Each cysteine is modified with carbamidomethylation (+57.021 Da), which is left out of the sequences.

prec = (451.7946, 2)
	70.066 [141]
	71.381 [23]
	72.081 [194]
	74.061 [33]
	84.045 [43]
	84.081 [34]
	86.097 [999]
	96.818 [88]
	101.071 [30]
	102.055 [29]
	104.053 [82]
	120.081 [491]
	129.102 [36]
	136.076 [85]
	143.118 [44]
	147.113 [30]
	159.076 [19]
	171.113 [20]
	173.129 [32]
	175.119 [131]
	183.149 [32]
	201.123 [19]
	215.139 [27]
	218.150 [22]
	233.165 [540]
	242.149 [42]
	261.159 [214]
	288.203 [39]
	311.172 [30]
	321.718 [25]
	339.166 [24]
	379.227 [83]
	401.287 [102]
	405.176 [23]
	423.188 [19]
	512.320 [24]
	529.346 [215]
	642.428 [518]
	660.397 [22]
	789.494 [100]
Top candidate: LFLQLLR
ID confidence: 0.99
Alternative assignments: none in contention
Formula: C44H75N11O9
Calculated monoisotopic mass: 901.5749 Da
Precursor mass error: -0.3 ppm
Explained intensity: 75%
Bonds covered: 6 of 6
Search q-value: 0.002
Order not shown by the fragments: none
Ion assignments:
- 84.045: immonium Q-NH3
- 86.097: immonium L/I
- 101.071: immonium Q
- 120.081: immonium F
- 175.119: y1
- 233.165: a2
- 242.149: internal-LQ
- 261.159: b2
- 288.203: y2
- 321.718: y5^2
- 401.287: y3
- 512.320: y4-NH3
- 529.346: y4
- 642.428: y5
- 789.494: y6

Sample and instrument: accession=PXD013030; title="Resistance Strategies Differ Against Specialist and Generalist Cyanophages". The sample was digested using trypsin. Mass spectrometer Q Exactive, fragmentation HCD.